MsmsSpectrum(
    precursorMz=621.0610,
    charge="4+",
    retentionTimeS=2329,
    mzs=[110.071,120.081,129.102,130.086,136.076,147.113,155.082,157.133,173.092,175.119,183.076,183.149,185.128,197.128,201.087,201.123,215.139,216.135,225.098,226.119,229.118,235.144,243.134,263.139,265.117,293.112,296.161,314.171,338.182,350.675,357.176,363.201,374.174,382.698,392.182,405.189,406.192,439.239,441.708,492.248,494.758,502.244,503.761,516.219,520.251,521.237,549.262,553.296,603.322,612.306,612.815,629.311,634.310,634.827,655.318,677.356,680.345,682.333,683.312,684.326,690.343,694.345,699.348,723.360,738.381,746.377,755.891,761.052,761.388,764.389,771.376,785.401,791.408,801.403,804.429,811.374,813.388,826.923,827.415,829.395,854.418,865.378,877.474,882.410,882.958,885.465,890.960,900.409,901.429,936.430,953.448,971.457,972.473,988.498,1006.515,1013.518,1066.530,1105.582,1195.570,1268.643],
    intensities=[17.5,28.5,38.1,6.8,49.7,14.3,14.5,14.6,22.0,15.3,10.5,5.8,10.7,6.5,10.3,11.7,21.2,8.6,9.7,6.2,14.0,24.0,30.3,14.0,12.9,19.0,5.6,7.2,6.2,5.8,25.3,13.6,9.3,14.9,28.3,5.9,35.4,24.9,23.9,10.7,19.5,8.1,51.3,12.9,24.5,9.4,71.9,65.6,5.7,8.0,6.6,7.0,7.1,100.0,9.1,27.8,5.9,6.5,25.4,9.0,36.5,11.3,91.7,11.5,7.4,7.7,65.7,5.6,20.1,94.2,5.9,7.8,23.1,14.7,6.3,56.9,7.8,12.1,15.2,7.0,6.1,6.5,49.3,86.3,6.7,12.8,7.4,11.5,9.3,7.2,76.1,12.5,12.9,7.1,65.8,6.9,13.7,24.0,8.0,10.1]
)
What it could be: {"EALSHYQAALEYVEISKGETSR": "99%"}
Precursor error: -1.4 ppm
Explained intensity: 79%
Cleavages seen: 17 of 21
Marked peaks: 175.119 is y1 | 363.201 is y3 | 549.262 is y5 | 677.356 is y6 | 764.389 is y7 | 382.698 is y7^2+ | 877.474 is y8 | 439.239 is y8^2+ | 1006.515 is y9 | 503.761 is y9^2+ | 1105.582 is y10 | 553.296 is y10^2+ | 1268.643 is y11 | 634.827 is y11^2+ | 699.348 is y12^2+ | 755.891 is y13^2+ | 791.408 is y14^2+ | 826.923 is y15^2+ | 890.960 is y16^2+ | 694.345 is y18^3+ | 723.360 is y19^3+ | 761.052 is y20^3+ | 201.087 is b2 | 314.171 is b3 | 971.457 is b9 | 746.377 is y7-H2O | 988.498 is y9-H2O | 494.758 is y9-H2O^2+ | 690.343 is y12-H2O^2+ | 183.076 is b2-H2O | 296.161 is b3-H2O | 520.251 is b5-H2O | 683.312 is b6-H2O | 811.374 is b7-H2O | 406.192 is b7-H2O^2+ | 882.410 is b8-H2O | 441.708 is b8-H2O^2+ | 953.448 is b9-H2O | 1066.530 is b10-H2O | 1195.570 is b11-H2O | 173.092 is a2 | 157.133 is internal AL-CO | 185.128 is internal AL | 201.123 is internal LS | 215.139 is internal LE-CO | 216.135 is internal SK | 225.098 is internal SH | 229.118 is internal VE | 235.144 is internal YV-CO | 243.134 is internal LE | 263.139 is internal YV | 265.117 is internal EY-CO | 293.112 is internal EY | 338.182 is internal LSH | 392.182 is internal EYV | 516.219 is internal SHYQ | 110.071 is imm. H | 136.076 is imm. Y

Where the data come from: The sample: run type: standard. MS/MS fragmentation: HCD. Material: synthetic peptides.